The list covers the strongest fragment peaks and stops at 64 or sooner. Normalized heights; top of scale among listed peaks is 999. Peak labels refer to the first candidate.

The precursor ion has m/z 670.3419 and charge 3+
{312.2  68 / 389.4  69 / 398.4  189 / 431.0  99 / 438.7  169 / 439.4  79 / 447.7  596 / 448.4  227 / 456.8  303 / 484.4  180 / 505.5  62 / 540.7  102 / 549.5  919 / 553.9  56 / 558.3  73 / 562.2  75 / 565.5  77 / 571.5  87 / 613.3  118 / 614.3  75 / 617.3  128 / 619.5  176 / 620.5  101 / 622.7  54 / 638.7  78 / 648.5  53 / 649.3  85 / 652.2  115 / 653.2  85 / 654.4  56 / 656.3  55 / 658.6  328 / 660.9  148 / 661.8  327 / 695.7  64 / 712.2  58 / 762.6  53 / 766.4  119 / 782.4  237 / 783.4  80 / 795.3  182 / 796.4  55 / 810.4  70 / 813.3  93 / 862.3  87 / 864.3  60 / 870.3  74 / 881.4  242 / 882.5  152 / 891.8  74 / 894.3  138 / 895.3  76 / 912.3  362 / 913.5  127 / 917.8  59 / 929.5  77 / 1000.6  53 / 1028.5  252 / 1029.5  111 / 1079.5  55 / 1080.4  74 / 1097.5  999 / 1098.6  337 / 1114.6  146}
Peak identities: 447.7 b9-H2O(2+); 456.8 b9(2+); 549.5 y9(2+); 619.5 y5; 649.3 y11(2+); 712.2 b7; 766.4 y6; 810.4 b15(2+); 813.3 b8; 912.3 b9 or y7-NH3; 929.5 y7; 1000.6 y8; 1079.5 y9-H2O; 1097.5 y9; 1098.6 y9+i
Sequence: NVTNAVITVPAYFNDSQR
Assignment confidence: strong, 90%
Modified residues: none
Elemental formula: C88H137N25O29
Precursor mass error: +1.2 ppm
Share of listed intensity explained: 43%
Bond coverage: 8 of 17
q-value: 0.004
Measured neutral mass: 2008.004 Da
Termini: one end was not made by the enzyme

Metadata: Digest: trypsin. Fragment masses are of low resolution, good to about 0.5 m/z.